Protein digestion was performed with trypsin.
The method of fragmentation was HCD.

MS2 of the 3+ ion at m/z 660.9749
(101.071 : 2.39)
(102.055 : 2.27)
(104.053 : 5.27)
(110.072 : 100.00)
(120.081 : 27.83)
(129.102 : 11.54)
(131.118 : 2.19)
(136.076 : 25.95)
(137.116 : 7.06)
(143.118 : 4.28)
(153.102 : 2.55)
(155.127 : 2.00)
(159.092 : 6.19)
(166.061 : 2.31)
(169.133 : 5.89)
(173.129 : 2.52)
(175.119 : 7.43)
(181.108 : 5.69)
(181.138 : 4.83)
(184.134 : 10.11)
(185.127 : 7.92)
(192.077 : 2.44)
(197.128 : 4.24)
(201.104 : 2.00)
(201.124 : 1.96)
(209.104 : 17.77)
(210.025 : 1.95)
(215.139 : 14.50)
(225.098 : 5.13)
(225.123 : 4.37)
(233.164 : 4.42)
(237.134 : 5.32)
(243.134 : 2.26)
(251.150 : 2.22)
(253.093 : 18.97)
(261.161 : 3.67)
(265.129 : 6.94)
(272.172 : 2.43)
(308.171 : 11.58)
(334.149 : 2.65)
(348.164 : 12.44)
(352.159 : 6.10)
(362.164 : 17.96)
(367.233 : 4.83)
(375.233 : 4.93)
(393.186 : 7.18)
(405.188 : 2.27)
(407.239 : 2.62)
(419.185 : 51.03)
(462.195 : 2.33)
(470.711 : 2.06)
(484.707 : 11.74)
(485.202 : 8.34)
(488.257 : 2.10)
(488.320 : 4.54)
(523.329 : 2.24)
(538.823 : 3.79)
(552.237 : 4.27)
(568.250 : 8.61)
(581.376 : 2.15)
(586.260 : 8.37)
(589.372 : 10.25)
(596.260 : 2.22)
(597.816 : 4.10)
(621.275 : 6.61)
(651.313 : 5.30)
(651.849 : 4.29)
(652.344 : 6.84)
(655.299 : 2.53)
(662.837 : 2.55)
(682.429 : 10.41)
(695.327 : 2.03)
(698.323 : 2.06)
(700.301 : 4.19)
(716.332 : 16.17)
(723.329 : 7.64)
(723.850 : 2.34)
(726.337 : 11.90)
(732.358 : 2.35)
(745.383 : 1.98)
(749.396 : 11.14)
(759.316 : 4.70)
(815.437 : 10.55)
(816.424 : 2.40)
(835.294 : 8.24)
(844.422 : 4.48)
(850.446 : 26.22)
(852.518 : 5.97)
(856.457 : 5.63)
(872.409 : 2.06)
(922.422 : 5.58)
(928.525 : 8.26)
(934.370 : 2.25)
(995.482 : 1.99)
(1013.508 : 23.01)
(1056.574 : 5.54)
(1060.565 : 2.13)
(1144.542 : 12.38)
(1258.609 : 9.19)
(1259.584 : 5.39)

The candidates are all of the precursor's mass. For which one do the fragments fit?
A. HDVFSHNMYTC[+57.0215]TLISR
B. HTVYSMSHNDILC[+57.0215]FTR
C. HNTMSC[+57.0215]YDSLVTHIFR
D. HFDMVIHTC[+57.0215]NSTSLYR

A - HDVFSHNMYTC[+57.0215]TLISR. Series b and y, matched ions: 18 for A, 2 for B, 2 for C and 2 for D.

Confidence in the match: 99%
Assigned peaks:
mz,ion
175.119,y1 +R
375.233,y3 +IS
488.320,y4 +L
589.372,y5 +T
749.396,y6 +C[+57.0215]
850.446,y7 +T
1013.508,y8 +Y
1144.542,y9 +M
1258.609,y10 +N
698.323,y11^2 +H
922.422,y15^2
253.093,b2 +HD
352.159,b3 +V
586.260,b5 +FS
723.329,b6 +H
362.164,b6^2
419.185,b7^2 +N
484.707,b8^2 +M
732.358,y6-17
995.482,y8-18
334.149,b3-18
568.250,b5-18
225.098,a2
695.327,a6
655.299,precursor-17^3
173.129,int. IS-28
197.128,int. TL-18
201.124,int. IS
215.139,int. TL
488.257,int. C[+57.0215]TLI
104.053,imm(M)
110.072,imm(H)
120.081,imm(F)
136.076,imm(Y)